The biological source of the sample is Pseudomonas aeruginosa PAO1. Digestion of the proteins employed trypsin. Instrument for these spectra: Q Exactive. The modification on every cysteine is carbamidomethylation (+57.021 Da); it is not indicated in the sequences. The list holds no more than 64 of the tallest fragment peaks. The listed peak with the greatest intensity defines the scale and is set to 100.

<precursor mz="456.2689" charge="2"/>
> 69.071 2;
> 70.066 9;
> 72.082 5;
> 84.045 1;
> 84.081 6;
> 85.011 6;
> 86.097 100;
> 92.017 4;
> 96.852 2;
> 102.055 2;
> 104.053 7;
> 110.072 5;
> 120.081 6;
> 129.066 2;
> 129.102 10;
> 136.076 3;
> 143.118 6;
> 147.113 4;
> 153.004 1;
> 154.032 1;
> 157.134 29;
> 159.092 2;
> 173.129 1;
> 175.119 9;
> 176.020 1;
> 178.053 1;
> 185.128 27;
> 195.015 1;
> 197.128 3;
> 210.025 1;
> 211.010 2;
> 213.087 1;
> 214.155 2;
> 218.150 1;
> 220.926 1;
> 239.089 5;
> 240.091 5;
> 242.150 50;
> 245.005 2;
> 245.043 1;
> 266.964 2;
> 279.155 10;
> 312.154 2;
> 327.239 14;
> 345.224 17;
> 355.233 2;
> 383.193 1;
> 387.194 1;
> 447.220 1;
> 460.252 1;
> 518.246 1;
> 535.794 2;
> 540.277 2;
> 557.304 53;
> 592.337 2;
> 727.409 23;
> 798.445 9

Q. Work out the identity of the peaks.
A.
mz,ion
175.119,y_1+
345.224,y_3+
460.252,y_4+
557.304,y_5+
279.155,y_5++
727.409,y_7+
798.445,y_8+
185.128,b_2+
242.150,b_3+
355.233,b_4+
540.277,y_5-NH3+
157.134,a_2+
214.155,a_3+
327.239,a_4+
129.066,internal-AG
213.087,internal-PD
312.154,internal-PDV
383.193,internal-GLPD
70.066,immonium P
72.082,immonium V
86.097,immonium L/I

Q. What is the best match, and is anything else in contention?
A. IAGLPDVAR
Est. probability: 99%

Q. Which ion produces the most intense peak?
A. That's immonium L/I at m/z 86.097, in other words the immonium ion of leucine or isoleucine.